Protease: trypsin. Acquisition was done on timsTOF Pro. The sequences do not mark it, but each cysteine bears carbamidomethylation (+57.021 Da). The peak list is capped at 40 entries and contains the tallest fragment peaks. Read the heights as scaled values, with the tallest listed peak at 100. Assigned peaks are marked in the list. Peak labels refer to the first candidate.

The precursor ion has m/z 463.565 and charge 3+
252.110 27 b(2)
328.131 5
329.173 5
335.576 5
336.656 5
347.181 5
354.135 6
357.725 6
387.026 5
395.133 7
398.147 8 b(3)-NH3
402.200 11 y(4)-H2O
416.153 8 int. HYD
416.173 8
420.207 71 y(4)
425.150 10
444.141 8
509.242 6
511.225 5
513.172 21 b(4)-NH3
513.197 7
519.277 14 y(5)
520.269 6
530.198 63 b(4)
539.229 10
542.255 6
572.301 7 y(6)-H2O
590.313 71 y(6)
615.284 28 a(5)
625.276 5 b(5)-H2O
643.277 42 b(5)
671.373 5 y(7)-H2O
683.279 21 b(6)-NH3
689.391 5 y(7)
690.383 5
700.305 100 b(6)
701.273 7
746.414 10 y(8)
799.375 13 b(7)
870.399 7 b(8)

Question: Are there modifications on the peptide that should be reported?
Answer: The answer is no.

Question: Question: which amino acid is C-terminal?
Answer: Lysine, i.e. K.

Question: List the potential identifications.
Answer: NHYDIGVAVGTDK
Confidence: 99%

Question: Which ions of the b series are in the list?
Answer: b2, b4, b5, b6, b7 and b8.

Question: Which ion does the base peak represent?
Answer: At m/z 700.305 the ion is b(6), which denotes the first 6 residues (NHYDIG), charge 1+.

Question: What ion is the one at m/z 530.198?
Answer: m/z 530.198 = b(4); the first 4 residues (NHYD), charge 1+.

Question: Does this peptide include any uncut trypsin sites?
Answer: It has none.